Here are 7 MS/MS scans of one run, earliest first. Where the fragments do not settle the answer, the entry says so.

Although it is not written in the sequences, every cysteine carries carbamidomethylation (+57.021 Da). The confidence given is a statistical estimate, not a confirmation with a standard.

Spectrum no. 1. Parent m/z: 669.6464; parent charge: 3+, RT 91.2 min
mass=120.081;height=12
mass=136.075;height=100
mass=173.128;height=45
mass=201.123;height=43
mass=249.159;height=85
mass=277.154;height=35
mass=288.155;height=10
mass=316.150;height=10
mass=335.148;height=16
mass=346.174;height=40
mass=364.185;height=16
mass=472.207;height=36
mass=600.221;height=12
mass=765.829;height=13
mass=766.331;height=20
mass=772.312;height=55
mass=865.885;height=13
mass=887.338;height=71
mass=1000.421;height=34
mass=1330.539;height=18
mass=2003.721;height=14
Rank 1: IYSISIN[Deamidated]NTIDGGADHCR (55%); IYSISINN[Deamidated]TIDGGADHCR (40%)
Fragment annotation for the leading candidate:
mass=120.081;height=12 [?]
mass=136.075;height=100 [imm Y]
mass=173.128;height=45 [int(SI-CO)]
mass=201.123;height=43 [int(SI)]
mass=249.159;height=85 [a2]
mass=277.154;height=35 [b2]
mass=288.155;height=10 [int(SIS)]
mass=316.150;height=10 [int(SIN[Deamidated])]
mass=335.148;height=16 [y2]
mass=346.174;height=40 [b3-H2O]
mass=364.185;height=16 [b3]
mass=472.207;height=36 [y3]
mass=600.221;height=12 [?]
mass=765.829;height=13 [y14++]
mass=766.331;height=20 [y14++ 13C]
mass=772.312;height=55 [y7]
mass=865.885;height=13 [y16++]
mass=887.338;height=71 [y8]
mass=1000.421;height=34 [y9]
mass=1330.539;height=18 [y12]
mass=2003.721;height=14 [?]

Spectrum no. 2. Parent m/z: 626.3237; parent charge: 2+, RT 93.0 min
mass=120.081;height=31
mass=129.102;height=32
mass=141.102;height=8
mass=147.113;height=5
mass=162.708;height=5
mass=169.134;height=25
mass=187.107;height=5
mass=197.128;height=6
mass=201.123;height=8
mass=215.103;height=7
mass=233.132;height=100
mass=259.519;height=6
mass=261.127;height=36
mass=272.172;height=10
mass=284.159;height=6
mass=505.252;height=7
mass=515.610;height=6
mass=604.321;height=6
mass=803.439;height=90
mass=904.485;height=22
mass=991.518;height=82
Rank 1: M[Oxidation]ISTPSSFIPR (85%); something unlisted (15%)
Fragment annotation:
mass=120.081;height=31 [imm F]
mass=129.102;height=32 [?]
mass=141.102;height=8 [?]
mass=147.113;height=5 [?]
mass=162.708;height=5 [?]
mass=169.134;height=25 [?]
mass=187.107;height=5 [?]
mass=197.128;height=6 [b2-CH4SO]
mass=201.123;height=8 [int(IS)]
mass=215.103;height=7 [?]
mass=233.132;height=100 [a2]
mass=259.519;height=6 [?]
mass=261.127;height=36 [b2]
mass=272.172;height=10 [y2]
mass=284.159;height=6 [b3-CH4SO]
mass=505.252;height=7 [?]
mass=515.610;height=6 [?]
mass=604.321;height=6 [?]
mass=803.439;height=90 [y7]
mass=904.485;height=22 [y8]
mass=991.518;height=82 [y9]

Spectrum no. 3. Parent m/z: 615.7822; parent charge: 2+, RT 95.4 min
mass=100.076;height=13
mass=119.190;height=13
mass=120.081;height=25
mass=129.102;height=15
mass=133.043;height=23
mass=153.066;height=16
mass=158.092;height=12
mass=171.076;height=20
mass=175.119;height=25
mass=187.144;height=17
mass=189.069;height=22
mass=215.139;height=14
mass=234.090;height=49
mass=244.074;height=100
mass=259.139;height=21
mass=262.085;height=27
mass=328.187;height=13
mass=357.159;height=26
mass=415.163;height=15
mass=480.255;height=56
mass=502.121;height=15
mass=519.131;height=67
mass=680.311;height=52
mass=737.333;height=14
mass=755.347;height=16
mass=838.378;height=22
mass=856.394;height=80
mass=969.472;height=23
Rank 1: CTITGW[Dioxidation]GFTR (90%)
Fragment annotation:
mass=100.076;height=13 [?]
mass=119.190;height=13 [?]
mass=120.081;height=25 [imm F]
mass=129.102;height=15 [?]
mass=133.043;height=23 [a1]
mass=153.066;height=16 [?]
mass=158.092;height=12 [y1-NH3]
mass=171.076;height=20 [?]
mass=175.119;height=25 [y1]
mass=187.144;height=17 [int(TI-CO)]
mass=189.069;height=22 [?]
mass=215.139;height=14 [int(TI)]
mass=234.090;height=49 [a2]
mass=244.074;height=100 [b2-H2O]
mass=259.139;height=21 [y2-NH3]
mass=262.085;height=27 [b2]
mass=328.187;height=13 [?]
mass=357.159;height=26 [b3-H2O]
mass=415.163;height=15 [?]
mass=480.255;height=56 [y4]
mass=502.121;height=15 [?]
mass=519.131;height=67 [?]
mass=680.311;height=52 [y5-H2O]
mass=737.333;height=14 [y6-H2O]
mass=755.347;height=16 [y6]
mass=838.378;height=22 [y7-H2O]
mass=856.394;height=80 [y7]
mass=969.472;height=23 [y8]

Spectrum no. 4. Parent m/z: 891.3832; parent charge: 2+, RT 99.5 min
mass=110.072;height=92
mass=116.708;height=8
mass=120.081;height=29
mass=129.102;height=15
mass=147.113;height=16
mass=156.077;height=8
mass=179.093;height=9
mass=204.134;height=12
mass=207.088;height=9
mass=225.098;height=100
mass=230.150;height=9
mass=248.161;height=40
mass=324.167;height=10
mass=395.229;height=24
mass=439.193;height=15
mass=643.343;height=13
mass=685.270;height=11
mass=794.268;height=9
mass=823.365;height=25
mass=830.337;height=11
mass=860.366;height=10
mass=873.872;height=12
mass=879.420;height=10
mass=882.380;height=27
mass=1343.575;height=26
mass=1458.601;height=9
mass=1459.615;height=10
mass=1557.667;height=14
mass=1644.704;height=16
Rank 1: HSVDSFDDVDFTFTK, carrying a sodium ion in place of a proton (+21.982 Da) at an undetermined site (90%)
Fragment annotation:
mass=110.072;height=92 [imm H]
mass=116.708;height=8 [?]
mass=120.081;height=29 [imm F]
mass=129.102;height=15 [y1-H2O]
mass=147.113;height=16 [y1]
mass=156.077;height=8 [?]
mass=179.093;height=9 [?]
mass=204.134;height=12 [?]
mass=207.088;height=9 [b2-H2O]
mass=225.098;height=100 [b2]
mass=230.150;height=9 [y2-H2O]
mass=248.161;height=40 [y2]
mass=324.167;height=10 [b3]
mass=395.229;height=24 [y3]
mass=439.193;height=15 [b4]
mass=643.343;height=13 [y5]
mass=685.270;height=11 [b12-H2O++]
mass=794.268;height=9 [?]
mass=823.365;height=25 [?]
mass=830.337;height=11 [?]
mass=860.366;height=10 [?]
mass=873.872;height=12 [?]
mass=879.420;height=10 [y7]
mass=882.380;height=27 [precursor-H2O++]
mass=1343.575;height=26 [y11]
mass=1458.601;height=9 [y12]
mass=1459.615;height=10 [y12 13C]
mass=1557.667;height=14 [y13]
mass=1644.704;height=16 [y14]

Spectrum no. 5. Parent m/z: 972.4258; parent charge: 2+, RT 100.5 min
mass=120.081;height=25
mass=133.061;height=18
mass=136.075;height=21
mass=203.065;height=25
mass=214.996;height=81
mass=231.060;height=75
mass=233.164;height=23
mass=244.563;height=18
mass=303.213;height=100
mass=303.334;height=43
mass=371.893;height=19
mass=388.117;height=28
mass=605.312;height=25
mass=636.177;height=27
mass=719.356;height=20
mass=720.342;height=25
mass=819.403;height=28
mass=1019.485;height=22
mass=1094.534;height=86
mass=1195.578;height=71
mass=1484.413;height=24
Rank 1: DDEEM[Oxidation]LTFQVDSLEEK (90%)
Fragment annotation:
mass=120.081;height=25 [imm F]
mass=133.061;height=18 [?]
mass=136.075;height=21 [?]
mass=203.065;height=25 [a2]
mass=214.996;height=81 [?]
mass=231.060;height=75 [b2]
mass=233.164;height=23 [?]
mass=244.563;height=18 [?]
mass=303.213;height=100 [?]
mass=303.334;height=43 [?]
mass=371.893;height=19 [?]
mass=388.117;height=28 [?]
mass=605.312;height=25 [y5]
mass=636.177;height=27 [b5]
mass=719.356;height=20 [?]
mass=720.342;height=25 [y6]
mass=819.403;height=28 [y7]
mass=1019.485;height=22 [?]
mass=1094.534;height=86 [y9]
mass=1195.578;height=71 [y10]
mass=1484.413;height=24 [?]

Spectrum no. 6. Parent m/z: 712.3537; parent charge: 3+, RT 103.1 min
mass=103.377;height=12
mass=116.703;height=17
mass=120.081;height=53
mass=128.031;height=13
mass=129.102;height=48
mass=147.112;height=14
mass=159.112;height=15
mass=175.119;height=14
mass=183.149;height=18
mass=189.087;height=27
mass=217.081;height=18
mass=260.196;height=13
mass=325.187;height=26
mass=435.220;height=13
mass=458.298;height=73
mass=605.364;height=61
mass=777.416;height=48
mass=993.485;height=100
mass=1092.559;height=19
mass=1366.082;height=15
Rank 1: Q[Deamidated]SPININTSSVSEGDFPTLK (40%); QSPIN[Deamidated]INTSSVSEGDFPTLK (30%); QSPININ[Deamidated]TSSVSEGDFPTLK (20%)
Fragment annotation for the leading candidate:
mass=103.377;height=12 [?]
mass=116.703;height=17 [?]
mass=120.081;height=53 [imm F]
mass=128.031;height=13 [?]
mass=129.102;height=48 [y1-H2O]
mass=147.112;height=14 [y1]
mass=159.112;height=15 [?]
mass=175.119;height=14 [?]
mass=183.149;height=18 [?]
mass=189.087;height=27 [a2]
mass=217.081;height=18 [b2]
mass=260.196;height=13 [y2]
mass=325.187;height=26 [int(PIN)]
mass=435.220;height=13 [?]
mass=458.298;height=73 [y4]
mass=605.364;height=61 [y5]
mass=777.416;height=48 [y7]
mass=993.485;height=100 [y9]
mass=1092.559;height=19 [y10]
mass=1366.082;height=15 [?]

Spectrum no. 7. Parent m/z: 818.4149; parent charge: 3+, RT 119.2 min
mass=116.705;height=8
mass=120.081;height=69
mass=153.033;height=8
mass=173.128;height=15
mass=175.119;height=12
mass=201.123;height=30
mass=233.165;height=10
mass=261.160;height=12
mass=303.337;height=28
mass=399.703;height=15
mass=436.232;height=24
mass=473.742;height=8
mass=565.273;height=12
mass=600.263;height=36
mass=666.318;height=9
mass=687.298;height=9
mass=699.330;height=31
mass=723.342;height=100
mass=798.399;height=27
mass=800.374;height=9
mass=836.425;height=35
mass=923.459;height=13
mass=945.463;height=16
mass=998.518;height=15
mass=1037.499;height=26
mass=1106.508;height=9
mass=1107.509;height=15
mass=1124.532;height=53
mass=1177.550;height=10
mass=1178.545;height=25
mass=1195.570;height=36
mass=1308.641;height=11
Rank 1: ISPN[Deamidated]SSNVVVFLASNSLGTEFNR (45%); ISPNSSN[Deamidated]VVVFLASNSLGTEFNR (45%)
Fragment annotation for the leading candidate:
mass=116.705;height=8 [?]
mass=120.081;height=69 [imm F]
mass=153.033;height=8 [?]
mass=173.128;height=15 [a2]
mass=175.119;height=12 [y1]
mass=201.123;height=30 [b2]
mass=233.165;height=10 [int(FL-CO)]
mass=261.160;height=12 [int(FL)]
mass=303.337;height=28 [?]
mass=399.703;height=15 [?]
mass=436.232;height=24 [y3]
mass=473.742;height=8 [?]
mass=565.273;height=12 [y4]
mass=600.263;height=36 [int(PN[Deamidated]SSNV)]
mass=666.318;height=9 [y5]
mass=687.298;height=9 [?]
mass=699.330;height=31 [?]
mass=723.342;height=100 [y6]
mass=798.399;height=27 [?]
mass=800.374;height=9 [b8]
mass=836.425;height=35 [y7]
mass=923.459;height=13 [y8]
mass=945.463;height=16 [?]
mass=998.518;height=15 [b10]
mass=1037.499;height=26 [y9]
mass=1106.508;height=9 [?]
mass=1107.509;height=15 [y10-NH3]
mass=1124.532;height=53 [y10]
mass=1177.550;height=10 [y11-H2O]
mass=1178.545;height=25 [y11-NH3]
mass=1195.570;height=36 [y11]
mass=1308.641;height=11 [?]

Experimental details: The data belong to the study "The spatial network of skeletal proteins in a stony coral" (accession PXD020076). The specimen is from Stylophora pistillata. Bleached skeletal powder cross-linked with BS3 (5 or 10 mM), decalcified in 0.5 M EDTA into soluble and insoluble fractions, SDS-PAGE stacked, in-gel trypsin digestion; C18 reversed-phase LC-MS/MS on Q Exactive HF, cross-link search. Experimental condition: material: skeleton (cleaned skeletal powder); treatment: BS3 cross-linking; extract: EDTA-soluble skeletal organic matrix. The proteins were cleaved with trypsin. Instrument for these spectra: Q Exactive HF.